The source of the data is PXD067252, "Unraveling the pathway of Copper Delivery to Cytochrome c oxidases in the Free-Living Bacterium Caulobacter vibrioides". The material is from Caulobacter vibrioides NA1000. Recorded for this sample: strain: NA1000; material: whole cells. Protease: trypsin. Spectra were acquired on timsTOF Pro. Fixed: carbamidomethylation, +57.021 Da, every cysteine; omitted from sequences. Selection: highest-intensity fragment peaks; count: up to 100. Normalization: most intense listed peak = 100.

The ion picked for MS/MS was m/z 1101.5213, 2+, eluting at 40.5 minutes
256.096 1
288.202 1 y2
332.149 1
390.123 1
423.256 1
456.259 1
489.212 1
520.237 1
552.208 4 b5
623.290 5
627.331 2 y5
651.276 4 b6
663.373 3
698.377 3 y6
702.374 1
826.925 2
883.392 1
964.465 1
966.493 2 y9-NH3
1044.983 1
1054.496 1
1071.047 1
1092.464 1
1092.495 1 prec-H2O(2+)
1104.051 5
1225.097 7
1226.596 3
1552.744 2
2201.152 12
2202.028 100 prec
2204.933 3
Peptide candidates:
* MGSEFVPNLDEGDIAMHALR - 90%
Modified residues: none
Theoretical neutral mass: 2201.0245 Da
Mass error: +1.6 ppm
Bond coverage: 5 of 19
Source protein: Cobalt-zinc-cadmium resistance protein czcA (CCNA_02473, A0A0H3CC70)
Protein positions: 572-591
Organism: Caulobacter vibrioides